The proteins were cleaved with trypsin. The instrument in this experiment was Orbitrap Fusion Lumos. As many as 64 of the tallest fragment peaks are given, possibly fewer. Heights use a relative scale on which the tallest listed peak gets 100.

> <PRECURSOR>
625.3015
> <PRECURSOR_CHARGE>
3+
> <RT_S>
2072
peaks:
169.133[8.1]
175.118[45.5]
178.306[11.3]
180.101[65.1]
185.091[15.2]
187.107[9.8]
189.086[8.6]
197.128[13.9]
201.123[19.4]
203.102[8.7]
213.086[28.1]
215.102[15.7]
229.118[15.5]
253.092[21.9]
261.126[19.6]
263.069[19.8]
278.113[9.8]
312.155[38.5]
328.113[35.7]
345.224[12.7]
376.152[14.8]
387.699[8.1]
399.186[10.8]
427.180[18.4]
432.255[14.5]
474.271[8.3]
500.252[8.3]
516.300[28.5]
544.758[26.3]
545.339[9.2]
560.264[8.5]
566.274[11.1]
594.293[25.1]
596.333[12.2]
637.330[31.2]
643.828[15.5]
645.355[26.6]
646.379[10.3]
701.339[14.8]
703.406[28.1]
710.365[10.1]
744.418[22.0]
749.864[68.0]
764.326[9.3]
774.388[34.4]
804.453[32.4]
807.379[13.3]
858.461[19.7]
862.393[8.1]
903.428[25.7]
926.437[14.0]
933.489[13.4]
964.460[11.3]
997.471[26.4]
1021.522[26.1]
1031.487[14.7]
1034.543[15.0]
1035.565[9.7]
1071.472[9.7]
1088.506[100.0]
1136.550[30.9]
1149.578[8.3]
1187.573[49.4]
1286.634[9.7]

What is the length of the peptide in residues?
16 residues.

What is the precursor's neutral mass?
Evaluating 3 × (m/z − 1.00728) gives 1872.883 Da.

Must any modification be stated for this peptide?
Yes. Modification entry: oxidation on M2 and deamidation on N5.

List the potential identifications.
- IM[Oxidation]DPN[Deamidated]VVGQEHYEVAR: confident, 98%

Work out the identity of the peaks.
m/z 175.118: y1+
m/z 345.224: y3+
m/z 474.271: y4+
m/z 637.330: y5+
m/z 774.388: y6+
m/z 387.699: y6++
m/z 903.428: y7+
m/z 1031.487: y8+
m/z 1088.506: y9+
m/z 544.758: y9++
m/z 1187.573: y10+
m/z 594.293: y10++
m/z 1286.634: y11+
m/z 643.828: y11++
m/z 701.339: y12++
m/z 749.864: y13++
m/z 807.379: y14++
m/z 261.126: b2+
m/z 376.152: b3+
m/z 1071.472: y9-NH3+
m/z 197.128: b2-CH4SO+
m/z 312.155: b3-CH4SO+
m/z 185.091: internal-DP-CO
m/z 187.107: internal-N[Deamidated]V-CO
m/z 201.123: internal-EV-CO
m/z 213.086: internal-DP
m/z 215.102: internal-N[Deamidated]V
m/z 229.118: internal-EV
m/z 263.069: internal-M[Oxidation]D
m/z 328.113: internal-DPN[Deamidated]
m/z 427.180: internal-DPN[Deamidated]V

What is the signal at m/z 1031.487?
The peak at m/z 1031.487 belongs to y8+, i.e. the last 8 residues (QEHYEVAR), charge 1+.